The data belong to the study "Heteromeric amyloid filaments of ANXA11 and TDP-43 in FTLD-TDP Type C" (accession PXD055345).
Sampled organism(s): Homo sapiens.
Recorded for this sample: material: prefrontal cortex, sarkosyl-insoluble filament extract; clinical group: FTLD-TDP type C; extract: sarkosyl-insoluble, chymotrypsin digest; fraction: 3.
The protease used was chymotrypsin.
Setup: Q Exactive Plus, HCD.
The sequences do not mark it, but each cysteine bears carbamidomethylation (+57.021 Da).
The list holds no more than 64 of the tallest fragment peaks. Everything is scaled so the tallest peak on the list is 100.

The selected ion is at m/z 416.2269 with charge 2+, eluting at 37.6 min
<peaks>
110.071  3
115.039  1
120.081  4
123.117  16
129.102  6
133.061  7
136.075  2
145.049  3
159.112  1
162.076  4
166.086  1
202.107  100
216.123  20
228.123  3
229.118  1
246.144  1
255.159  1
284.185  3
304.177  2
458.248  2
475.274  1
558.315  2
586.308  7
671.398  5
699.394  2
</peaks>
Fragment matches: 133.061: y1 | 246.144: y2 | 304.177: b2 | 458.248: b4 | 586.308: b5 | 699.394: b6 | 229.118: y2-NH3 | 558.315: a5 | 671.398: a6 | 120.081: immonium F
Peptide matches:
1. RFPGQLN, probability 0.85
Monoisotopic mass: 830.4399 Da | Bonds covered: 4 of 6